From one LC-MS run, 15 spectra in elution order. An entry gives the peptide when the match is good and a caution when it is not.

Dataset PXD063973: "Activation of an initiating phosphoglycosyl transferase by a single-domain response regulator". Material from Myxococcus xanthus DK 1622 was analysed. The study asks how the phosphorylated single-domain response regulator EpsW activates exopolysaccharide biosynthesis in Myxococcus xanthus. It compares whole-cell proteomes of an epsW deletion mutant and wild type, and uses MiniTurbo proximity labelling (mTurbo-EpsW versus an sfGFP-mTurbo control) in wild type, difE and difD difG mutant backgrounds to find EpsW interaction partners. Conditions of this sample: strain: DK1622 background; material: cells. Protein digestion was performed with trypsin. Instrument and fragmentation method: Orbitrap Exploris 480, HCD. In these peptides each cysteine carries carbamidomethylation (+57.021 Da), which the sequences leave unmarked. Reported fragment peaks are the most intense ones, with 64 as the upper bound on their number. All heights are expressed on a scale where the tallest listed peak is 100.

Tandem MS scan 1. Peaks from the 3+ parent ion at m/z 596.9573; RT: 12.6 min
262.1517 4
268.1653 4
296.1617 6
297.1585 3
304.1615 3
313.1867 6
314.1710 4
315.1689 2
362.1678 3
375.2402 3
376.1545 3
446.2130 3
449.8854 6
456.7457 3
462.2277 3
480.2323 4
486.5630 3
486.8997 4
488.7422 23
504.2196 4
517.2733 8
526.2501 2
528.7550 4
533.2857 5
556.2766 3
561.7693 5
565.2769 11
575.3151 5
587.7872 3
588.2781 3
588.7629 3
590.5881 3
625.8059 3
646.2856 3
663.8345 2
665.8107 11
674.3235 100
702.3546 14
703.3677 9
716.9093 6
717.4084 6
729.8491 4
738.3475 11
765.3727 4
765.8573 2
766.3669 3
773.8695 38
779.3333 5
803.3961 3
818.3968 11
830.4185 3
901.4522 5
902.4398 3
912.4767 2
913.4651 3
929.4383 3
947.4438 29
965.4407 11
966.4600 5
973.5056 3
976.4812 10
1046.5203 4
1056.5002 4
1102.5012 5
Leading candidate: none found
Precursor neutral mass: 1787.850 Da

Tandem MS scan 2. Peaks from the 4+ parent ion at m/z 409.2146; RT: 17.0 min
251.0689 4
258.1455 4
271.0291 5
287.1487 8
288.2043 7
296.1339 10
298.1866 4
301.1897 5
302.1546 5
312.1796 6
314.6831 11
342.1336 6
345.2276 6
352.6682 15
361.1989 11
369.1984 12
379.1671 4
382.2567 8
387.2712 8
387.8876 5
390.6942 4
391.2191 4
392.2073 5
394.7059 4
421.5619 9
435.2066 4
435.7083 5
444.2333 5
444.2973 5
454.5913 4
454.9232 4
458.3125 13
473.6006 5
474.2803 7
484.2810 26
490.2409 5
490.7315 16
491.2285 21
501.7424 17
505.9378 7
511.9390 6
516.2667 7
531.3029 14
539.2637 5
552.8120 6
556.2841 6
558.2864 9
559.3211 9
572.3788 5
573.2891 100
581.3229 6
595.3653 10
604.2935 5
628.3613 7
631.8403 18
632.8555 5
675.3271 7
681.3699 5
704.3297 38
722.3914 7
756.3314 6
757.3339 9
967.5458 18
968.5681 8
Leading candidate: TNGVTGHPFQHALVR
Estimated confidence: good, 90%
Next best: none in contention
Precursor error: -11.7 ppm
Matched intensity: 25%
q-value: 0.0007
Protein: Uncharacterized protein (MXAN_1783, Q1DBE2)
Location: 198-212
Protein's organism: Myxococcus xanthus
Precursor neutral mass: 1632.829 Da
Stretches of unproven order: T1-N2, P8-Q10, L13-R15
What each peak is: 484.2810 = y8^2+ | 967.5458 = y8 | 631.8403 = y11^2+ | 458.3125 = y4 | 296.1339 = internal TGH | 595.3653 = y5 | 421.5619 = y11^3+ | 387.2712 = y3 | 581.3229 = y10^2+ | 552.8120 = y9^2+ | 473.6006 = y13^3+ | 387.8876 = y10^3+ | 681.3699 = y12^2+ | 298.1866 = y5^2+ | 258.1455 = internal GVT | 454.9232 = y12^3+ iso1 | 454.5913 = y12^3+

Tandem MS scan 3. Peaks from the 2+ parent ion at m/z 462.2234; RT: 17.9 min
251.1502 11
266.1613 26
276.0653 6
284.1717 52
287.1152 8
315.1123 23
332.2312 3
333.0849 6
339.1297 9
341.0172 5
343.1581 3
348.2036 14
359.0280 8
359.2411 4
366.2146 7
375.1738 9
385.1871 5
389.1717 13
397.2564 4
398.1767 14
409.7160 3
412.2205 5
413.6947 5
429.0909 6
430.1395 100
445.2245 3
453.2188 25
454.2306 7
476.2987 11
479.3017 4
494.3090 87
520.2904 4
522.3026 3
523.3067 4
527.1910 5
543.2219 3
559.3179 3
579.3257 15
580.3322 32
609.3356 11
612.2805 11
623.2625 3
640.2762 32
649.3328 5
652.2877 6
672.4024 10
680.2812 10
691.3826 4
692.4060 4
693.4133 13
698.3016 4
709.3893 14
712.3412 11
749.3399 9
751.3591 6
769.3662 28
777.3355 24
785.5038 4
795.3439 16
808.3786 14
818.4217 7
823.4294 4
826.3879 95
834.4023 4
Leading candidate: PGCDPLHK
Estimated confidence: firm, 99%
Next best: none in contention
Precursor error: -0.9 ppm
Matched intensity: 70%
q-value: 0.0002
Protein: ATP-dependent zinc metalloprotease FtsH (ftsH, Q1D491)
Location: 429-436
Protein's organism: Myxococcus xanthus
Precursor neutral mass: 922.432 Da
Stretches of unproven order: none
What each peak is: 430.1395 = b4 | 826.3879 = y7 | 494.3090 = y4 | 284.1717 = y2 | 640.2762 = b6 | 769.3662 = y6 | 266.1613 = y2-H2O | 453.2188 = p-H2O^2+ | 777.3355 = b7 | 315.1123 = b3 | 808.3786 = y7-H2O | 348.2036 = internal PLH | 389.1717 = b7^2+ | 476.2987 = y4-H2O | 609.3356 = y5 | 612.2805 = a6 | 251.1502 = internal LH | 749.3399 = a7 | 287.1152 = a3 | 751.3591 = y6-H2O | 333.0849 = internal GCD | 276.0653 = internal CD | 527.1910 = b5 | 413.6947 = y7^2+ | 385.1871 = y6^2+ | 397.2564 = y3

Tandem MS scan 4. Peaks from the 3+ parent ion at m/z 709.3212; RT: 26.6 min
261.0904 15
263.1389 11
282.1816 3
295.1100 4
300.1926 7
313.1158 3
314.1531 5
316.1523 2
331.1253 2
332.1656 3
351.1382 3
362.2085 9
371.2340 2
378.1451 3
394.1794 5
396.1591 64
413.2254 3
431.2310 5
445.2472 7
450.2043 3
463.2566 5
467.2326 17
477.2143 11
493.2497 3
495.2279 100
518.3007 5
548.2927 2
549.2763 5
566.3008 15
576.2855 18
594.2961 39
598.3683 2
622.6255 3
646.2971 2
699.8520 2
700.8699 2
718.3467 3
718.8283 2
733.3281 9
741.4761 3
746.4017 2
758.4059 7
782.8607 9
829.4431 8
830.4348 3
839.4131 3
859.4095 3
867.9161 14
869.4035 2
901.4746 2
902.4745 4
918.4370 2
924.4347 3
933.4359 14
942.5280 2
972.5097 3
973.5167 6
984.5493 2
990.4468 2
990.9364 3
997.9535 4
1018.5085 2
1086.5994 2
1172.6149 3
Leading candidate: MEMGLVSSPAPVSEVGSGPEK and a potassium ion in place of a proton (+37.956 Da), position not fixed by the fragments
Estimated confidence: speculative, 35%
Next best: none in contention
Precursor neutral mass: 2124.942 Da
What each peak is: 261.0904 = b2 | 867.9161 = y18^2+ | 933.4359 = y19^2+ | 782.8607 = y16^2+ | 733.3281 = y15^2+ | 997.9535 = y20^2+ | 839.4131 = y17^2+ | 622.6255 = y19^3+ | 924.4347 = y19-H2O^2+ | 859.4095 = y18-NH3^2+ | 646.2971 = y13^2+

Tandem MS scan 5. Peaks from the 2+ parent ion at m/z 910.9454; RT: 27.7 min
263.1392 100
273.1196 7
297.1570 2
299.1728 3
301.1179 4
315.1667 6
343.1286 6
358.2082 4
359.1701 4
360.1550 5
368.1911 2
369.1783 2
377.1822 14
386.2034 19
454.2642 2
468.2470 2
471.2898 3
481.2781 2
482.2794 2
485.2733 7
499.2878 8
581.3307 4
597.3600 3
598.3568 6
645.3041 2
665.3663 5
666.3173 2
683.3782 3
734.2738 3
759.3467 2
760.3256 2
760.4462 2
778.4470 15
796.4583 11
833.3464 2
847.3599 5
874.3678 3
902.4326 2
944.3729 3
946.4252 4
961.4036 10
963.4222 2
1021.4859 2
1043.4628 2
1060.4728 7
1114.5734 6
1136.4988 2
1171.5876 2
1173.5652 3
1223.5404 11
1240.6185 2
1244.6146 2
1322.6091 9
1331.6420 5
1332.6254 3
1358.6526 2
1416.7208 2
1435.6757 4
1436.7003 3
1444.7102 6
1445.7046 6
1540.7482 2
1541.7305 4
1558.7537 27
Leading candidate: ISNALVSDKGEGCINPF
Estimated confidence: firm, 99%
Next best: none in contention
Precursor error: -0.7 ppm
Matched intensity: 68%
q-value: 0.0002
Protein: PrkA protein (prkA, Q1D060)
Location: 467-483
Protein's organism: Myxococcus xanthus
Precursor neutral mass: 1819.876 Da
Stretches of unproven order: I1-N3, K9-E11, P16-F17
What each peak is: 263.1392 = y2 | 1558.7537 = b15 | 386.2034 = b4 | 377.1822 = y3 | 1223.5404 = y11 | 1322.6091 = y12 | 499.2878 = b5 | 273.1196 = internal SNA | 1445.7046 = b14 iso1 | 1444.7102 = b14 | 598.3568 = b6 | 315.1667 = b3 | 1114.5734 = b11 | 360.1550 = y3-NH3 | 359.1701 = y3-H2O | 358.2082 = a4 | 581.3307 = b6-NH3 | 1541.7305 = b15-NH3 | 471.2898 = a5 | 299.1728 = internal NAL | 297.1570 = b3-H2O | 368.1911 = b4-H2O | 1171.5876 = b12 | 1136.4988 = y10 | 666.3173 = b13^2+ | 902.4326 = p-NH3^2+ | 481.2781 = b5-H2O | 369.1783 = b4-NH3 | 1416.7208 = a14 | 1540.7482 = b15-H2O | 1021.4859 = y9

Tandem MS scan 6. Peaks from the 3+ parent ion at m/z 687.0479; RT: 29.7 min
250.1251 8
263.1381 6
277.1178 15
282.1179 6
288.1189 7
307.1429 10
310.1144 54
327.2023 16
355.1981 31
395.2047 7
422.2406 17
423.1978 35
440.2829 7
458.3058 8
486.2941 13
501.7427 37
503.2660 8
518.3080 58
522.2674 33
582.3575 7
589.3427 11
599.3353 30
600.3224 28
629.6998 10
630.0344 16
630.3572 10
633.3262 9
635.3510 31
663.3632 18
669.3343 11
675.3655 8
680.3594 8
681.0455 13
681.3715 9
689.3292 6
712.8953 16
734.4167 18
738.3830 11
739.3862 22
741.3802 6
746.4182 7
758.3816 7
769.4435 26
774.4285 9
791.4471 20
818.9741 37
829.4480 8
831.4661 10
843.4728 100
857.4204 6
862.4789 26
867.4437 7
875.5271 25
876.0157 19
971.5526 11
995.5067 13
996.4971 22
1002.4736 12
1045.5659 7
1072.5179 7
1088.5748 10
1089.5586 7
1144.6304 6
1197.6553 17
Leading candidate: DGHLVLVGAPEKPLDVRPF
Estimated confidence: firm, 99%
Next best: none in contention
Precursor error: -2.1 ppm
Matched intensity: 65%
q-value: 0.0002
Protein: Oxidoreductase, zinc-binding dehydrogenase family (MXAN_7323, Q1CVY7)
Location: 262-280
Protein's organism: Myxococcus xanthus
Precursor neutral mass: 2058.122 Da
Stretches of unproven order: D1-G2, P10-E11, L14-D15, V16-R17, P18-F19
What each peak is: 843.4728 = y7 | 518.3080 = y4 | 310.1144 = b3 | 818.9741 = y15^2+ | 423.1978 = b4 | 522.2674 = b5 | 635.3510 = b6 | 355.1981 = internal PEK | 599.3353 = y10^2+ | 600.3224 = b12-NH3^2+ | 862.4789 = b9 | 769.4435 = y14^2+ | 875.5271 = y16^2+ | 791.4471 = b8 | 663.3632 = y12^2+ | 734.4167 = b7 | 1197.6553 = y10 | 422.2406 = y7^2+ | 712.8953 = y13^2+ | 630.0344 = y17^3+ iso1 | 681.0455 = p-H2O^3+ | 1088.5748 = b11 | 629.6998 = y17^3+ | 681.3715 = p-NH3^3+ | 680.3594 = internal PEKPLD | 746.4182 = y6 | 395.2047 = a4 | 263.1381 = y2 | 282.1179 = a3

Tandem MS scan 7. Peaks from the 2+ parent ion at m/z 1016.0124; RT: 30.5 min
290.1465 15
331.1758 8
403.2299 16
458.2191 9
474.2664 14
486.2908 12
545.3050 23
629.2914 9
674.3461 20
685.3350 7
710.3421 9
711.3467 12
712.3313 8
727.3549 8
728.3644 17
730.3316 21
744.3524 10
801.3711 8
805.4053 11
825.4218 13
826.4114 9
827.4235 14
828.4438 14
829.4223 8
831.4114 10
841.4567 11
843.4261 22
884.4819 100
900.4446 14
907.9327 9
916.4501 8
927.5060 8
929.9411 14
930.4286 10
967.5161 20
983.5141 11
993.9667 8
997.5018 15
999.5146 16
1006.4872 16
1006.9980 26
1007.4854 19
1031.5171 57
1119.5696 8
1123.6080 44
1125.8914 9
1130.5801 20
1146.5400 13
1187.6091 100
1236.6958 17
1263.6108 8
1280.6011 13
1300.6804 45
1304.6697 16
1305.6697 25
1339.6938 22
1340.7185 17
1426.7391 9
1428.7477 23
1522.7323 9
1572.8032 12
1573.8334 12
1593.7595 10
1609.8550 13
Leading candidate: VVGSDGSQLGVM[+15.9949]PLEAALDR selected as M+1
Estimated confidence: firm, 99%
Next best: none in contention
Matched intensity: 61%
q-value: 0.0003
Protein: Translation initiation factor IF-3 (infC, Q1DES4)
Location: 28-47
Protein's organism: Myxococcus xanthus
Precursor neutral mass: 2030.010 Da (M+1 peak)
Stretches of unproven order: G3-D5, G6-S7, P13-L14, D19-R20
What each peak is: 884.4819 = y8 | 1187.6091 = y11 | 1031.5171 = y9 | 1300.6804 = y12 | 1123.6080 = y11-CH4SO | 1006.9980 = p-NH3^2+ | 1428.7477 = y13 | 545.3050 = y5 | 843.4261 = b9 | 730.3316 = b8 | 1130.5801 = y10 | 674.3461 = y6 | 967.5161 = y9-CH4SO | 1236.6958 = y12-CH4SO | 403.2299 = y3 | 999.5146 = b11 | 290.1465 = y2 | 900.4446 = b10 | 474.2664 = y4 | 1146.5400 = b12 | 825.4218 = b9-H2O | 1572.8032 = y15 | 983.5141 = p-CH4SO^2+ | 458.2191 = b5 | 907.9327 = y18-NH3^2+ | 712.3313 = b8-H2O | 916.4501 = y18^2+

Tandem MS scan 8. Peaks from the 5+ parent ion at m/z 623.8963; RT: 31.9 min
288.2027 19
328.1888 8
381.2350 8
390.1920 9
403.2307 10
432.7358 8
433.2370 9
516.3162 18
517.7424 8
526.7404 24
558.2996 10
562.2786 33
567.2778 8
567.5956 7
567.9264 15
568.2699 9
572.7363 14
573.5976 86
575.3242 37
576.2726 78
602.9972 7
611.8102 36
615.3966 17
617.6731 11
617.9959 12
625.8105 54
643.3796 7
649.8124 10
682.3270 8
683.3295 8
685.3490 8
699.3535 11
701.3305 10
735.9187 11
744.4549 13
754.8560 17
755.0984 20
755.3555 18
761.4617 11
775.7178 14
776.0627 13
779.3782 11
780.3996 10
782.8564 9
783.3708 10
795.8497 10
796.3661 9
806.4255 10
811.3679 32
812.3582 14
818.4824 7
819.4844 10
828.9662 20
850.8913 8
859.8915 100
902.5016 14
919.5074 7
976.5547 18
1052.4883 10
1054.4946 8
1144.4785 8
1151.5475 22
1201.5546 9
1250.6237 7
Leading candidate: VPGGPNVRDDSGVFPGYTVPNVYDPMISK, carrying a calcium ion in place of two protons (+37.947 Da) at an undetermined site
Estimated confidence: tentative, 40%
Next best: none in contention
Precursor neutral mass: 3114.445 Da
What each peak is: 859.8915 = y15^2+ | 576.2726 = b12^2+ | 625.8105 = b13^2+ | 575.3242 = y5 | 811.3679 = y14^2+ | 1151.5475 = b12 | 699.3535 = b14^2+ | 558.2996 = y5-NH3 | 701.3305 = y12^2+ | 782.8564 = y13^2+ | 850.8913 = y15-H2O^2+ | 567.2778 = b12-H2O^2+ | 1250.6237 = b13

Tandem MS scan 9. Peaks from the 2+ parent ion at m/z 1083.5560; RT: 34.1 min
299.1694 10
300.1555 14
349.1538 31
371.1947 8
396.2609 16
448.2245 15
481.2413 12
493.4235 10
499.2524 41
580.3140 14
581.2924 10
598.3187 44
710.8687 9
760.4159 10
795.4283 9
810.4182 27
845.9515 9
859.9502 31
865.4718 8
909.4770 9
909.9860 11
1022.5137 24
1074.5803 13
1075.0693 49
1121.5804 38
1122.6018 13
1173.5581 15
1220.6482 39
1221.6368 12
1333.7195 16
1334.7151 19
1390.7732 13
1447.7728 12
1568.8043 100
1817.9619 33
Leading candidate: EAVAQVPGLKPEDIGDVVLGC
Estimated confidence: firm, 99%
Next best: none in contention
Precursor error: -2.9 ppm
Matched intensity: 65%
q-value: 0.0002
Protein: acetyl-CoA C-acyltransferase (MXAN_5135, Q1D234)
Location: 47-67
Protein's organism: Myxococcus xanthus
Precursor neutral mass: 2165.097 Da
Stretches of unproven order: E1-V3, P7-L9, P11-D13, G15-D16, L19-C21
What each peak is: 1568.8043 = y15 | 598.3187 = b6 | 499.2524 = b5 | 1817.9619 = b18 | 349.1538 = y3 | 859.9502 = b17^2+ | 810.4182 = b16^2+ | 1334.7151 = b13 | 396.2609 = internal PGLK | 1173.5581 = y11 | 448.2245 = y4 | 580.3140 = b6-H2O | 300.1555 = b3 | 1447.7728 = b14 | 481.2413 = b5-H2O | 909.9860 = b18^2+ iso1 | 299.1694 = internal VAQ | 581.2924 = b6-NH3 | 909.4770 = b18^2+ | 865.4718 = b9 | 371.1947 = b4

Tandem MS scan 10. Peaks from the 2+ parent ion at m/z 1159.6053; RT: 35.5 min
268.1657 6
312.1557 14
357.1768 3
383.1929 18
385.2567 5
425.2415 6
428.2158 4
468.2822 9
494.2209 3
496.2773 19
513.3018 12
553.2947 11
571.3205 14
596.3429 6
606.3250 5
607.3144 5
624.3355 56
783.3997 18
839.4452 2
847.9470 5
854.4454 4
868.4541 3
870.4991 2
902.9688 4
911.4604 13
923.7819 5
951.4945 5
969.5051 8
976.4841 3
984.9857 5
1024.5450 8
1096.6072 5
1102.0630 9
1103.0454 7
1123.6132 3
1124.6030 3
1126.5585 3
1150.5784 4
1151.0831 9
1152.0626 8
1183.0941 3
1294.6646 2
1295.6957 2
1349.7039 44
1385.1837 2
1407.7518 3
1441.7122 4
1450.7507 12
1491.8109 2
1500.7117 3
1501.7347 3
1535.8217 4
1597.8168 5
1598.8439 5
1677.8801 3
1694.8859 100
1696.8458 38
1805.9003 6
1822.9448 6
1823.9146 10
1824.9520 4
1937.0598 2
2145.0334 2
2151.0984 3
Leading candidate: APVDLQPFTPEVLGAPDGEPLR
Estimated confidence: firm, 98%
Next best: none in contention
Precursor error: +0.3 ppm
Matched intensity: 73%
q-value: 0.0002
Protein: Glycosyl transferase, group 1 (MXAN_2992, Q1D822)
Location: 144-165
Protein's organism: Myxococcus xanthus
Precursor neutral mass: 2317.196 Da
Stretches of unproven order: A1-V3, P10-E11, P16-D17, G18-E19, P20-R22
What each peak is: 1694.8859 = y16 | 624.3355 = b6 | 1349.7039 = y13 | 496.2773 = b5 | 383.1929 = b4 | 783.3997 = y7 | 571.3205 = y5 | 312.1557 = internal PVD | 911.4604 = y9 | 1450.7507 = y14 | 553.2947 = internal PVDLQ | 1151.0831 = p-NH3^2+ | 468.2822 = a5 | 1024.5450 = y10 | 969.5051 = b9 | 425.2415 = internal PVDL | 596.3429 = a6 | 1805.9003 = y17-NH3 | 268.1657 = b3 | 1822.9448 = y17 | 385.2567 = y3 | 607.3144 = b6-NH3 | 606.3250 = b6-H2O | 951.4945 = b9-H2O | 847.9470 = y16^2+ | 1597.8168 = y15 | 1535.8217 = b15 | 902.9688 = y17-H2O^2+ | 854.4454 = y8 | 1407.7518 = b13 | 357.1768 = internal DLQ | 1123.6132 = y11 | 868.4541 = b8 | 1294.6646 = b12

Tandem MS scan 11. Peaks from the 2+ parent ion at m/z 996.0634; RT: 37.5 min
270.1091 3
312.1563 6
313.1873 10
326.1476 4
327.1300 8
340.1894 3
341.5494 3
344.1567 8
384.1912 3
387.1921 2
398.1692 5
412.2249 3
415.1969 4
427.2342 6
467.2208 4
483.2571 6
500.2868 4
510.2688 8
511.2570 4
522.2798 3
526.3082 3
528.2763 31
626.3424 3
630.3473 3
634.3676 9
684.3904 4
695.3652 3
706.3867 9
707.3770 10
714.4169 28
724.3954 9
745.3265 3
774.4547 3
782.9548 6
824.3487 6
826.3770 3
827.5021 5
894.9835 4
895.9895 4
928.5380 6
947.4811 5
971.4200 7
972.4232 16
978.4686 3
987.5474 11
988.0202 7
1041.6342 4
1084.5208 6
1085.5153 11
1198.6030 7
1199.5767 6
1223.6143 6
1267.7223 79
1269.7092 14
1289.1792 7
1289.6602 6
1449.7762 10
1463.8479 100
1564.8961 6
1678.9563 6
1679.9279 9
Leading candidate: ALQNTPVPELTLPELSLR
Estimated confidence: good, 90%
Next best: none in contention
Precursor error: +1.2 ppm
Matched intensity: 64%
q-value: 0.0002
Protein: Non-ribosomal peptide synthetase/polyketide synthase (MXAN_3779, Q1D5W2)
Location: 10121-10138
Protein's organism: Myxococcus xanthus
Precursor neutral mass: 1990.112 Da
Stretches of unproven order: A1-Q3, P6-V7, P8-E9, P13-R18
What each peak is: 1463.8479 = y13 | 1267.7223 = y11 | 528.2763 = b5 | 714.4169 = y6 | 987.5474 = p-NH3^2+ | 313.1873 = b3 | 707.3770 = b7-NH3 | 706.3867 = b7-H2O | 634.3676 = y11^2+ | 724.3954 = b7 | 344.1567 = internal QNT | 510.2688 = b5-H2O | 427.2342 = b4 | 1678.9563 = y15 | 928.5380 = y8 | 1564.8961 = y14 | 782.9548 = y14^2+ | 827.5021 = y7 | 511.2570 = b5-NH3 | 894.9835 = y16-H2O^2+ | 500.2868 = a5 | 326.1476 = internal QNT-H2O | 1041.6342 = y9 | 340.1894 = internal PEL

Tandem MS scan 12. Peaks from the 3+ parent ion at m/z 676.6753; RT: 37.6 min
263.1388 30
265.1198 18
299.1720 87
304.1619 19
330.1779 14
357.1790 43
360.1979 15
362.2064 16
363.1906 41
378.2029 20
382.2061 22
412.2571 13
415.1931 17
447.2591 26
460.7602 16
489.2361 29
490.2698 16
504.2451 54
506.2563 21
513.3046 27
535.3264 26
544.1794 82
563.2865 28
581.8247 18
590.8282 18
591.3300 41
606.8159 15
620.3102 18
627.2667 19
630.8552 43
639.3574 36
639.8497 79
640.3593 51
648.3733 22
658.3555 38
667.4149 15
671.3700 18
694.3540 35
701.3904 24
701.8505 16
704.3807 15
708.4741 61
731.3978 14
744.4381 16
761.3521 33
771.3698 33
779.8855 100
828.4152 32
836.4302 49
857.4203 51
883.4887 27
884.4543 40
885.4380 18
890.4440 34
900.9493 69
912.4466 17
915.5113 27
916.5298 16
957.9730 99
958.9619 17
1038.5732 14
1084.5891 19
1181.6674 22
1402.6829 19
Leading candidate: INEIGVETLFGEDLISEK + a sodium ion in place of a proton (+21.982 Da) (site open)
Estimated confidence: tentative, 40%
Next best: none in contention
Precursor neutral mass: 2027.004 Da
What each peak is: 779.8855 = y14^2+ | 957.9730 = y17^2+ | 900.9493 = y16^2+ | 836.4302 = y15^2+ | 357.1790 = b3 | 363.1906 = y3 | 771.3698 = y14-NH3^2+ | 1402.6829 = y12 | 912.4466 = y8 | 701.8505 = y12^2+ | 362.2064 = internal TLF | 704.3807 = y6

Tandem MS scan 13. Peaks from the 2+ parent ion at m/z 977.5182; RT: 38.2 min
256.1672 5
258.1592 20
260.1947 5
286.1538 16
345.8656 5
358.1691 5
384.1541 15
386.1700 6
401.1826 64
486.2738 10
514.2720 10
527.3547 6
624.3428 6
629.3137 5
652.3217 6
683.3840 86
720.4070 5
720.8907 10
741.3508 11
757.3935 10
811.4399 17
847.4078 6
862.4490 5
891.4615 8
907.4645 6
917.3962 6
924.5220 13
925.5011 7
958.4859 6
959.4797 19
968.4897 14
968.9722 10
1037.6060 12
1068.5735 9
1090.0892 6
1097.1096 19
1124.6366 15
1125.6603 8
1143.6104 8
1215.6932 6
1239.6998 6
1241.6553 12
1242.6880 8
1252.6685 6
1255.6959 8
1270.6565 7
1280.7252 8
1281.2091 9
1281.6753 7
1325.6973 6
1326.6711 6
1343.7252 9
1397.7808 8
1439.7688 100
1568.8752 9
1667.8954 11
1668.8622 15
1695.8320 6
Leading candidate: WVDLPSMSLLQPGPSLGR selected as M+1
Estimated confidence: firm, 99%
Next best: none in contention
Matched intensity: 55%
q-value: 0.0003
Protein: Iron-binding protein (MXAN_6576, Q1CY25)
Location: 263-280
Protein's organism: Myxococcus xanthus
Precursor neutral mass: 1953.022 Da (M+1 peak)
Stretches of unproven order: W1-V2, P5-S6, P12-R18
What each peak is: 1439.7688 = y14 | 683.3840 = y7 | 401.1826 = b3 | 258.1592 = a2 | 811.4399 = y8 | 286.1538 = b2 | 1124.6366 = y11 | 968.4897 = p-NH3^2+ | 924.5220 = y9 | 1037.6060 = y10 | 1667.8954 = y16 | 514.2720 = b4 | 486.2738 = a4 | 1255.6959 = y12 | 1270.6565 = b11 | 1325.6973 = y13-NH3

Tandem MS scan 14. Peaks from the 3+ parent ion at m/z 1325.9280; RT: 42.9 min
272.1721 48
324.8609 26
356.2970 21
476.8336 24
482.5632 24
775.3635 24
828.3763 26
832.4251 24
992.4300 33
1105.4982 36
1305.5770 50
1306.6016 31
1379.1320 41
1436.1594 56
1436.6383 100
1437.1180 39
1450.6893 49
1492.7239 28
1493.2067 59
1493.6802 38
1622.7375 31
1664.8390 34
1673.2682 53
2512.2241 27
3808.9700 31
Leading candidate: MGINGSATCVIN[+0.9840]FGESDNCVGELVGTVEHVGMSQMFK
Estimated confidence: speculative, 35%
Next best: MGIN[+0.9840]GSATCVINFGESDNCVGELVGTVEHVGMSQMFK (speculative, 25%)
Precursor neutral mass: 3974.762 Da
What each peak is (top candidate): 1436.6383 = y26^2+ | 1673.2682 = y30^2+ | 1305.5770 = y24^2+ | 1450.6893 = y13 | 1379.1320 = y25^2+ | 1622.7375 = y29^2+ | 828.3763 = y7 | 775.3635 = y14^2+

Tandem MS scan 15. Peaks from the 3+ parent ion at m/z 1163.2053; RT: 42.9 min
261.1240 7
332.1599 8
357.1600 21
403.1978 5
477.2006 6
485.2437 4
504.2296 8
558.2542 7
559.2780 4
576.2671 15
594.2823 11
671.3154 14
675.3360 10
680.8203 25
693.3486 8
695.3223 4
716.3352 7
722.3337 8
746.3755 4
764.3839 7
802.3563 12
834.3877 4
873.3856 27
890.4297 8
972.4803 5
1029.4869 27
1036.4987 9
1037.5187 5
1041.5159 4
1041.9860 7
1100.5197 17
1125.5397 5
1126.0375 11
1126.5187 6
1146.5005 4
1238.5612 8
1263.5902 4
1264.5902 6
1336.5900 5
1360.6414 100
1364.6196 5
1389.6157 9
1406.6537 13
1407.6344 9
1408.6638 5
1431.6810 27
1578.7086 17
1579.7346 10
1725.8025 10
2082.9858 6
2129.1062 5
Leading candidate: EYTTVVASNASDPAPMQFFAPYAGVAMGEYFR
Estimated confidence: firm, 99%
Next best: none in contention
Precursor error: +1.1 ppm
Matched intensity: 79%
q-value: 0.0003
Protein: ATP synthase subunit alpha (atpA, Q1CWT2)
Location: 219-250
Protein's organism: Myxococcus xanthus
Precursor neutral mass: 3486.594 Da
Stretches of unproven order: E1-V5, S8-A10, S11-D12, P13-A14, P15-Q17, G24-V25, G28-E29, Y30-R32
What each peak is: 1360.6414 = y12 | 1029.4869 = y9 | 873.3856 = y7 | 1431.6810 = y13 | 680.8203 = y12^2+ | 357.1600 = internal PMQ | 1100.5197 = y10 | 576.2671 = b5-H2O | 671.3154 = y5 | 1406.6537 = b14 | 802.3563 = y6 | 1126.0375 = y20^2+ iso1 | 594.2823 = b5 | 675.3360 = b6-H2O | 1725.8025 = y15 | 1036.4987 = b10 | 1389.6157 = b14-NH3 | 693.3486 = b6 | 332.1599 = internal APY | 504.2296 = internal PMQF | 722.3337 = internal PMQFFA | 1238.5612 = b12 | 716.3352 = y13^2+ | 261.1240 = internal PY | 764.3839 = b7 | 1264.5902 = y11 iso1 | 477.2006 = b4-H2O | 403.1978 = internal APYA | 1125.5397 = y20^2+ | 1263.5902 = y11 | 746.3755 = b7-H2O | 485.2437 = y3